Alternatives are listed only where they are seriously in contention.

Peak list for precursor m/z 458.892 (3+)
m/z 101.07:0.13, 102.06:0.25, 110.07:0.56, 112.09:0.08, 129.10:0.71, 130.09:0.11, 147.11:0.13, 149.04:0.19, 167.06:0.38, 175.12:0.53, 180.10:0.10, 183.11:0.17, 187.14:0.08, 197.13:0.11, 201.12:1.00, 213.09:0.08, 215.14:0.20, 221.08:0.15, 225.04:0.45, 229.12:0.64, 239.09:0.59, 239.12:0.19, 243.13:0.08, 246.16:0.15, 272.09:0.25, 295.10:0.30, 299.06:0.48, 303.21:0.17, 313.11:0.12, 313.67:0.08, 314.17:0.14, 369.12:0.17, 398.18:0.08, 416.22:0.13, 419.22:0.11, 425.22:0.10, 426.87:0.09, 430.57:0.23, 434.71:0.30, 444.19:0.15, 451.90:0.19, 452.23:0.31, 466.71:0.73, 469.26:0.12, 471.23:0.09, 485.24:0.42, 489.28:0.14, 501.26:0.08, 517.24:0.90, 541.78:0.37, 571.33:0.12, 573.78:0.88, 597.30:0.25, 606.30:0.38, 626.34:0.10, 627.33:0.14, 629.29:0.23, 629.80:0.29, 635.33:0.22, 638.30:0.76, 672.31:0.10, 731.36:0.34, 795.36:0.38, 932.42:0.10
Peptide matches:
  VEITHC[+57.0215]GQM[+15.9949]KR: 99%
Modifications: carbamidomethylation on C6 and oxidation on M9 | Chemical formula: C55H95N19O18S2 | Theoretical neutral mass: 1373.6544 Da | Cleavages seen: 8 of 10 | From protein: Protein argonaute-2 (AGO2, Q9UKV8) | Neutral mass: 1373.654 Da | Order taken from the database: G7-M9
Peaks accounted for:
Imm-Q: 101.07
Imm-E: 102.06
Imm-H: 110.07
Imm-R-NH3: 112.09
y1: 175.12
int. IT-CO: 187.14
int. IT-H2O: 197.13
a2: 201.12
int. IT: 215.14
b2: 229.12
int. TH: 239.12
int. EI: 243.13
y2: 303.21
y7-CH4SO^2+: 434.71
y7^2+: 466.71
y8-CH4SO^2+: 485.24
y8^2+: 517.24
y9-CH4SO^2+: 541.78
y5-CH4SO: 571.33
y9^2+: 573.78
y10-CH4SO^2+: 606.30
y10-H2O^2+: 629.29
y10-H2O^2+ 13C: 629.80
y5: 635.33
y10^2+: 638.30
y6-CH4SO: 731.36
y6: 795.36
y7: 932.42

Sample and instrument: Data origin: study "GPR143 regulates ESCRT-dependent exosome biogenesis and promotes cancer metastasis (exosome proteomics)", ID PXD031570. Sample source (organism): Homo sapiens. The study asks how the receptor GPR143 affects ESCRT-dependent exosome biogenesis and the protein cargo of exosomes in cancer cells. Exosomes purified from MCF7 breast cancer cells expressing a control shRNA or a GPR143 shRNA were compared by proteomics. Each exosome sample appears to have been run as six gel slices, in three replicates per group. Experimental condition: strain: MCF7; material: exosomes. Run on Q Exactive.